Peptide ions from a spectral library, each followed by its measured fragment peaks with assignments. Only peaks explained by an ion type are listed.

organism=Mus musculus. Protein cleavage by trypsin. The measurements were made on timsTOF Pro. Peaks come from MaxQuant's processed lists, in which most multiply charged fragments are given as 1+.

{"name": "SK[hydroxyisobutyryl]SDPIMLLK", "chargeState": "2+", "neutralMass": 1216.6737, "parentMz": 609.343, "peaks": {"274.18": [1.3, "a2"],"302.17": [6.9, "b2"],"389.20": [2.0, "b3"],"504.23": [3.2, "b4"],"504.32": [1.7, "y4"],"714.37": [1.6, "b6"],"714.46": [8.7, "y6"],"829.48": [8.1, "y7"],"845.42": [1.4, "b7"],"916.52": [47.8, "y8"],"958.49": [2.3, "b8"],"1071.58": [1.2, "b9"],"1130.65": [3.3, "y9"],"1217.68": [100.0, "precursor"]}}
Confidence in the match: 85%

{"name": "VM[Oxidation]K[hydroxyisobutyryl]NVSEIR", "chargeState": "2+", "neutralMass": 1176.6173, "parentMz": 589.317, "peaks": {"288.20": [2.3, "y2"],"417.25": [2.2, "y3"],"461.24": [2.9, "b3"],"466.26": [1.4, "y7²⁺"],"504.27": [4.9, "y4"],"603.35": [5.7, "y5"],"674.36": [3.7, "b5"],"717.39": [17.7, "y6"],"914.51": [1.3, "y7-NH3"],"931.52": [36.2, "y7"],"1014.56": [1.5, "y8-CH4SO"],"1078.55": [7.9, "y8"],"1177.62": [100.0, "precursor"]}}
Confidence in the match: 90%

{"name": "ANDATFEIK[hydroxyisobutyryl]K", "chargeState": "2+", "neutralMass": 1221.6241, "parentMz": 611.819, "peaks": {"301.11": [1.9, "b3"],"455.19": [3.0, "b5-H2O"],"456.18": [5.8, "b5-NH3"],"473.20": [3.6, "b5"],"474.33": [9.0, "y3"],"576.30": [4.9, "y9²⁺"],"585.35": [3.0, "y4-H2O"],"603.37": [6.5, "y4"],"732.28": [2.0, "b7-NH3"],"750.44": [23.4, "y5"],"833.47": [3.8, "y6-H2O"],"851.49": [49.9, "y6"],"922.52": [13.1, "y7"],"1037.56": [15.1, "y8"],"1076.52": [4.0, "b9"],"1133.58": [7.5, "y9-H2O"],"1151.59": [2.2, "y9"],"1222.63": [100.0, "precursor"]}}
Confidence in the match: 90%

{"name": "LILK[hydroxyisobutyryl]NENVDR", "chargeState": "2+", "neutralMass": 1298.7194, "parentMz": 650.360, "peaks": {"227.17": [1.0, "b2"],"503.25": [1.4, "y4"],"526.39": [1.8, "a4"],"554.39": [3.0, "b4"],"632.30": [2.3, "y5"],"746.34": [17.8, "y6"],"960.47": [14.0, "y7"],"1055.54": [3.0, "y8-H2O"],"1073.56": [33.8, "y8"],"1186.65": [2.7, "y9"],"1299.72": [100.0, "precursor"]}}
Confidence in the match: 90%